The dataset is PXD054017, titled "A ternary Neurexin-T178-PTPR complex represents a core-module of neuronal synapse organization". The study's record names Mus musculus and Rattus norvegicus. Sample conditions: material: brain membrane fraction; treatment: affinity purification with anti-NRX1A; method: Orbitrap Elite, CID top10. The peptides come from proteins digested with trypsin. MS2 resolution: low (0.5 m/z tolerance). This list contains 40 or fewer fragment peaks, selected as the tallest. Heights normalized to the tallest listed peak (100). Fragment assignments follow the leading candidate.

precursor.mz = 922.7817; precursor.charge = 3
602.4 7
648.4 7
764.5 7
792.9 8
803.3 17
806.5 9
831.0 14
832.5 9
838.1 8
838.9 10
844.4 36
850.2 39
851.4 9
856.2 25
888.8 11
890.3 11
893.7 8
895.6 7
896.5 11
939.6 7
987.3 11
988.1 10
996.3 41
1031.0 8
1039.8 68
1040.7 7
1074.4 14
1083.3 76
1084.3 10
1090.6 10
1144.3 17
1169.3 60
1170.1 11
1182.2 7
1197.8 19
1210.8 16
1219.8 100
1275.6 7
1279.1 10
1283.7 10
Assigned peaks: 648.4 -> y5; 832.5 -> y7 +AL; 1090.6 -> y9 +EE; 831.0 -> y15++; 888.8 -> y16++ +D; 996.3 -> y18++ +NT; 1039.8 -> y19++ +S; 1083.3 -> y20++ +S; 1169.3 -> y21++ +D[+57.0215]; 1219.8 -> y22++ +T; 1283.7 -> y23++ +Q; 856.2 -> y23+++; 890.3 -> b8; 838.9 -> b16++; 1210.8 -> y22-H2O++
Putative IDs:
  SLQTD[+57.0215]SSNTDTALATLEEALSEKER (toss-up, 60%)
  [+57.0215]-SLQTDSSNTDTALATLEEALSEKER (long shot, 25%)
Observed mass: 2765.323 Da